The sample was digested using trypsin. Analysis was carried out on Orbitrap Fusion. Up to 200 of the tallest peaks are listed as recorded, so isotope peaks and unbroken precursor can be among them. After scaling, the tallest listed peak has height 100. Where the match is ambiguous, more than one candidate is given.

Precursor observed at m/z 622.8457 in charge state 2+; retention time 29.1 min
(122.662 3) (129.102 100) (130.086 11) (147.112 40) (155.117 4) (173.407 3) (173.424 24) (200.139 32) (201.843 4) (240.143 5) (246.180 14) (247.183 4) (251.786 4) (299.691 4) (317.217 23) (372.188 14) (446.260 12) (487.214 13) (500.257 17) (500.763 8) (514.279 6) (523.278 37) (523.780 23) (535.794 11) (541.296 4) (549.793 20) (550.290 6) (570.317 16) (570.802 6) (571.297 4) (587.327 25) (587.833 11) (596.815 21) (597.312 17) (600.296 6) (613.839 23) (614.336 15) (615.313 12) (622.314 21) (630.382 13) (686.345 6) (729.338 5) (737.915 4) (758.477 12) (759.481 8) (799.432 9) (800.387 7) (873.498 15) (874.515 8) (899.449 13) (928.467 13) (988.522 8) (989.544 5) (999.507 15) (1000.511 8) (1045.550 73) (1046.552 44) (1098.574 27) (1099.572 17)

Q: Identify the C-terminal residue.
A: Lysine, K.

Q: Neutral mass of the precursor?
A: Applying (m/z − 1.00728) × 2 yields 1243.677 Da.

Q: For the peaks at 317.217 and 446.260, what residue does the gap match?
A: The gap comes to 129.043. The residue that fits is glutamate (E), residue mass 129.043.

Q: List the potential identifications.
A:
1. AKGDDKAIEAVK (0.99)

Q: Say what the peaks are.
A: y1-H2O = 129.102 | y1-NH3 = 130.086 | y1 = 147.112 | b2 = 200.139 | y2 = 246.180 | y2 isotope = 247.183 | y3 = 317.217 | b4 = 372.188 | y4 = 446.260 | b5 = 487.214 | b10++ = 500.257 | b10++ isotope = 500.763 | y10-H2O++ = 514.279 | y10++ = 523.278 | y10++ isotope = 523.780 | b11++ = 549.793 | b11++ isotope = 550.290 | y11++ = 587.327 | y11++ isotope = 587.833 | precursor-H2O++ = 613.839 | precursor-H2O++ isotope = 614.336 | b6 = 615.313 | y6 = 630.382 | b7 = 686.345 | y7 = 758.477 | y7 isotope = 759.481 | b8 = 799.432 | y8 = 873.498 | b9 = 928.467 | y9 = 988.522 | b10 = 999.507 | b10 isotope = 1000.511 | y10 = 1045.550 | y10 isotope = 1046.552 | b11 = 1098.574 | b11 isotope = 1099.572

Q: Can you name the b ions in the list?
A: b2, b4, b5, b6, b7, b8, b9, b10 and b11.